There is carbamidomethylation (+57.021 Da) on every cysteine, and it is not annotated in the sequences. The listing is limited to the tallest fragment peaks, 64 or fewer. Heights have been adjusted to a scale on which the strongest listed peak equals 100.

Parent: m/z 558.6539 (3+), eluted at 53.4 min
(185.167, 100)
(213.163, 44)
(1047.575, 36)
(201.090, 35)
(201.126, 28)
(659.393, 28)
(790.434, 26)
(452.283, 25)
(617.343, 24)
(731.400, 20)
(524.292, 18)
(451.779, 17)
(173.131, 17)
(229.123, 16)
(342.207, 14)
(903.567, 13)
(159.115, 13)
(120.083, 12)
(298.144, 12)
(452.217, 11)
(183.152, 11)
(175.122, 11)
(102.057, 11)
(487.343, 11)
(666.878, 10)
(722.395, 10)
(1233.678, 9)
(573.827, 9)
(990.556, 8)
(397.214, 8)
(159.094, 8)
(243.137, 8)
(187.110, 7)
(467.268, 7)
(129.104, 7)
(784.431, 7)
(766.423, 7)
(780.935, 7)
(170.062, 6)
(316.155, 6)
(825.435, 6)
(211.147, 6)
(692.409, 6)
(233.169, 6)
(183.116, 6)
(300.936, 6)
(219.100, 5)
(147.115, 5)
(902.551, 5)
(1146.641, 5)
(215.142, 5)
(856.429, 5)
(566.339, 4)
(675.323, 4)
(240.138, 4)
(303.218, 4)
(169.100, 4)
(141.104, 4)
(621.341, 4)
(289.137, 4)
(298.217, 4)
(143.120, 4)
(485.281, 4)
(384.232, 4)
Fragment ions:
imm(E): 102.057
int(VS-CO): 159.115
int(VS-H2O): 169.100
int(SL-CO): 173.131
y1: 175.122
int(SL-H2O): 183.116
a2: 185.167
int(VS): 187.110
int(SL): 201.126
b2: 213.163
int(VE): 229.123
int(EVS-H2O): 298.144
y2: 303.218
int(EVS): 316.155
b3: 342.207
y4: 487.343
y10++: 524.292
y11++: 573.827
y12++: 617.343
y6: 659.393
y13++: 666.878
y14-H2O++: 722.395
y14++: 731.400
y15++: 780.935
y7: 790.434
y9: 990.556
y10: 1047.575
y11: 1146.641
y12: 1233.678
Potential peptides: {"IVEVSVGSLMGDAIKR": "very high"}
Mods: none
Chemical formula: C72H128N20O23S
Calculated monoisotopic mass: 1672.9182 Da
Mass error: +12.9 ppm
Backbone bonds with an ion: 12 of 15
Protein match: Ribose-phosphate pyrophosphokinase (prs, A0A2R8A412)
Residues: 292-307
Organism: Carnobacterium divergens
Measured neutral mass: 1672.940 Da

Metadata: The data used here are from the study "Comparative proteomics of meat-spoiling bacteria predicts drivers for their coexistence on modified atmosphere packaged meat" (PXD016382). Recorded for this sample: material: bacterial cells; medium: meat simulation medium; time: exponential growth phase. The proteins underwent trypsin digestion. Fragmentation by HCD; spectra measured on Q Exactive HF-X.